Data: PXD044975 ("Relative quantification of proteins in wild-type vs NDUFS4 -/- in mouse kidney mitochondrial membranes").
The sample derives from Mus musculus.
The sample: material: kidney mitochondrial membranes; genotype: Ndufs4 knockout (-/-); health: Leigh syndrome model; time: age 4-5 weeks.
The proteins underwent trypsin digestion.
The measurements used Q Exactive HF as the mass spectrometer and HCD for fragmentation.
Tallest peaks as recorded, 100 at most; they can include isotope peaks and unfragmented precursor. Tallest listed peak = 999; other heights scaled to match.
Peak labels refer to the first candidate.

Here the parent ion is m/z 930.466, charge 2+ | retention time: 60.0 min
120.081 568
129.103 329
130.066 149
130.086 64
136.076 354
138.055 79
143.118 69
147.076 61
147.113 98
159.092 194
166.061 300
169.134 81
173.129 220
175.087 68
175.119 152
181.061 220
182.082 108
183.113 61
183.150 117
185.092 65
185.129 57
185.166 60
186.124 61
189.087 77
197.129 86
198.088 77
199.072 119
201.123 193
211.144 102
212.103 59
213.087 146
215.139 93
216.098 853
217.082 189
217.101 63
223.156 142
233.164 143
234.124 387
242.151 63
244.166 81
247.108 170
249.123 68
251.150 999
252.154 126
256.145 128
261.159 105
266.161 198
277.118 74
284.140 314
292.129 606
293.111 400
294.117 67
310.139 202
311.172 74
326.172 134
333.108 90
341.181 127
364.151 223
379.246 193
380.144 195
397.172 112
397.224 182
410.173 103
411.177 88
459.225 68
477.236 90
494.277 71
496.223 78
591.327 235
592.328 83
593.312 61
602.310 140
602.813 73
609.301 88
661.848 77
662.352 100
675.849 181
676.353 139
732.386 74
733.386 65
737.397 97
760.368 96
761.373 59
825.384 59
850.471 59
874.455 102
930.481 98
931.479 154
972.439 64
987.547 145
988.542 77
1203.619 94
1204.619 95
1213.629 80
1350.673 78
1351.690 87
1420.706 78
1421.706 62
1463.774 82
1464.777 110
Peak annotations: 120.081 is F immonium, 136.076 is Y immonium, 159.092 is W immonium, 182.082 is y1, 223.156 is a2, 251.150 is b2, 252.154 is b2 isotope, 292.129 is y2-18, 293.111 is y2-17, 294.117 is y2-17 isotope, 310.139 is y2, 341.181 is int. KPD, 364.151 is int. SEF, 379.246 is b3, 380.144 is y3-17, 397.172 is y3, 397.224 is int. PWL, 477.236 is int. LSEF, 494.277 is b8^2, 496.223 is int. PDPW, 591.327 is b5, 592.328 is b5 isotope, 593.312 is b10-18^2, 602.310 is b10^2, 602.813 is b10^2 isotope, 609.301 is int. PDPWL, 675.849 is b11^2, 676.353 is b11^2 isotope, 732.386 is b12^2, 760.368 is int. PWLSEF, 761.373 is int. PWLSEF isotope, 874.455 is b7, 987.547 is b8, 988.542 is b8 isotope, 1203.619 is b10, 1204.619 is b10 isotope, 1350.673 is b11, 1463.774 is b12, 1464.777 is b12 isotope
Suggested sequence: IHKPDPWLSEFLSQY
Reliability: 99%
Other possibilities: none in contention
Modified residues: none | Molecular formula: C89H126N20O24 | Monoisotopic mass: 1858.9254 Da | Backbone bonds with an ion: 10 of 14 | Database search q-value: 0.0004 | Specificity: one end was not made by the enzyme